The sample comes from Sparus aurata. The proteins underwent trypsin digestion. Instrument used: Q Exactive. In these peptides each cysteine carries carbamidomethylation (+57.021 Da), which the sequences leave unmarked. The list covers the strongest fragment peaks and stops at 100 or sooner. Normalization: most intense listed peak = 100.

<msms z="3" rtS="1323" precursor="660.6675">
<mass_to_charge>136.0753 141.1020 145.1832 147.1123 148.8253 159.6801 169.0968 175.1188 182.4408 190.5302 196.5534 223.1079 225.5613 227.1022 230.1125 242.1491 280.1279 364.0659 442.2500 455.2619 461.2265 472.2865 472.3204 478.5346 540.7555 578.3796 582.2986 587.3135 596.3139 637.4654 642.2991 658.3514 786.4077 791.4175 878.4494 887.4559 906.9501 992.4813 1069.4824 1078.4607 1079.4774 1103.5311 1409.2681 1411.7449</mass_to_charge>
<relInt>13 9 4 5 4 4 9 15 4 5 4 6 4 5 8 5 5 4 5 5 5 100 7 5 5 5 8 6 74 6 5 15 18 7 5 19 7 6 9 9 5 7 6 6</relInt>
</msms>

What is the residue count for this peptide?
Its length is 18 residues.

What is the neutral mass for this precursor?
The m/z less the proton mass (1.00728), all multiplied by 3, is 1978.981 Da.

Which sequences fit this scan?
APEQRPAQNTTQADPSLR [99%]

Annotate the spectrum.
472.2865 = y4, 887.4559 = y8, 786.4077 = y7, 175.1188 = y1, 658.3514 = y6, 141.1020 = a2, 169.0968 = b2, 230.1125 = internal-TQ, 582.2986 = b5, 587.3135 = y5, 992.4813 = b9, 878.4494 = b8, 280.1279 = b3-H2O, 455.2619 = y4-NH3, 227.1022 = internal-PE

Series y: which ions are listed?
y1, y4, y5, y6, y7 and y8.